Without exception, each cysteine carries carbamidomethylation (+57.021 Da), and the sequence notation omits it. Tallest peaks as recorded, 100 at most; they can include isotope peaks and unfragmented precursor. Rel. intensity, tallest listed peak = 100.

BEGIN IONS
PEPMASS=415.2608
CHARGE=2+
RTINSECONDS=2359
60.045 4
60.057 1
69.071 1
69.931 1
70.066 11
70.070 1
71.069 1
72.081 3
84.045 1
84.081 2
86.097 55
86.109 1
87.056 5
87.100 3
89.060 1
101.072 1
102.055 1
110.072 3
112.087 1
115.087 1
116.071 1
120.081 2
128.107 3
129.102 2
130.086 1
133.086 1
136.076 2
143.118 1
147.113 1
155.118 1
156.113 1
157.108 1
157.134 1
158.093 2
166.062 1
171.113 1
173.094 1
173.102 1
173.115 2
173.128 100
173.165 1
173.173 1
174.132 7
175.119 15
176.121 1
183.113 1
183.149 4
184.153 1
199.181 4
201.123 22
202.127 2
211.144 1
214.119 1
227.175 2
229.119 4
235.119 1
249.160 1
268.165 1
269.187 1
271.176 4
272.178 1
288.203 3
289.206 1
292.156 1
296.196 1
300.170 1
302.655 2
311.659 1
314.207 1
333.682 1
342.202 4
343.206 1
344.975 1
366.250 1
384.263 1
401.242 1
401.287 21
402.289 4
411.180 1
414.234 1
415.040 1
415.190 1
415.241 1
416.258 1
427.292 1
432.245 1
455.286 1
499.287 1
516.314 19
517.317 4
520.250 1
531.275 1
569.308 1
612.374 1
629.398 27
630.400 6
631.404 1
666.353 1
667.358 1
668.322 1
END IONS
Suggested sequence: SLLDLIR
Match confidence: very high
Modifications: none
Theoretical neutral mass: 828.5069 Da
Mass error: +0.2 ppm
Intensity explained: 81%
Backbone bonds with an ion: 5 of 6
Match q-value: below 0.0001
Order taken from the database: S1-L2
Annotated peaks: a1 = 60.045, imm L/I = 86.097, imm L/I iso1 = 87.100, imm R-17 = 112.087, y1-18 = 157.108, y1-17 = 158.093, a2 = 173.128, a2 iso1 = 174.132, y1 = 175.119, y1 iso1 = 176.121, b2-18 = 183.113, int. LL-28 = 199.181, b2 = 201.123, b2 iso1 = 202.127, int. LL = 227.175, int. LD = 229.119, y2-17 = 271.176, y2-17 iso1 = 272.178, y2 = 288.203, y2 iso1 = 289.206, b3-18 = 296.196, b3 = 314.207, int. LLD = 342.202, int. LLD iso1 = 343.206, y3-17 = 384.263, y3 = 401.287, y3 iso1 = 402.289, int. LLDL = 455.286, y4-17 = 499.287, y4 = 516.314, y4 iso1 = 517.317, y5-17 = 612.374, y5 = 629.398, y5 iso1 = 630.400, y5 iso2 = 631.404

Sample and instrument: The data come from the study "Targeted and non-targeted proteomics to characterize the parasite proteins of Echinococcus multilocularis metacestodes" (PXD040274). The biological source of the sample is Echinococcus multilocularis. Recorded for this sample: material: metacestode vesicle tissue; method: nanoLC C18, Q Exactive, data-dependent label-free. For digestion, trypsin was used. Tandem mass spectra were obtained by HCD.